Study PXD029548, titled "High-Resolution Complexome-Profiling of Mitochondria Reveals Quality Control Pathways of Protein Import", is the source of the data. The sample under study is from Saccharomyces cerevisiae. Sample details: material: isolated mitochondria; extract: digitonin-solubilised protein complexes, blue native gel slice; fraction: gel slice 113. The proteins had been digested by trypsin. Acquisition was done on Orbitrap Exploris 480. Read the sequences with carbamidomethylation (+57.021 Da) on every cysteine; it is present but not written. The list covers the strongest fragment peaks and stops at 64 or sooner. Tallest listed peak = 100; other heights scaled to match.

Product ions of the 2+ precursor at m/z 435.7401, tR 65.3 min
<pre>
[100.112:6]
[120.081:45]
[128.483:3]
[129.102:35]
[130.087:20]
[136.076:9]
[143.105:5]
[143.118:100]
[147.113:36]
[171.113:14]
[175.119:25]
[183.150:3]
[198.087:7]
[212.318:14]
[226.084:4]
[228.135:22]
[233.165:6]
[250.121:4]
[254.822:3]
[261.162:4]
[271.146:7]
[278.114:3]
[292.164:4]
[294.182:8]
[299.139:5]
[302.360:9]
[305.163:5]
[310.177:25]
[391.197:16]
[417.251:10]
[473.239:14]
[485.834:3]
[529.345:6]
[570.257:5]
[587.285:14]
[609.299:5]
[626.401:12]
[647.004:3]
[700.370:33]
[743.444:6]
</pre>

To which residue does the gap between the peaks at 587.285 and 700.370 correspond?
That is a gap of 113.085, so it matches leucine or isoleucine (L/I) (residue mass 113.084).

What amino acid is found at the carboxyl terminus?
Lysine (K).

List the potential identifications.
1) GILNYYK - very high

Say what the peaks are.
129.102 y1-H2O, 130.087 y1-NH3, 136.076 imm(Y), 143.118 a2, 147.113 y1, 171.113 b2, 228.135 internal-LN, 250.121 internal-NY-CO, 278.114 internal-NY, 292.164 y2-H2O, 310.177 y2, 391.197 internal-LNY, 473.239 y3, 570.257 y4-NH3, 587.285 y4, 700.370 y5

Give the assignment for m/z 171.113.
The ion observed at m/z 171.113 is b2. It represents the first 2 residues (GI), charge 1+.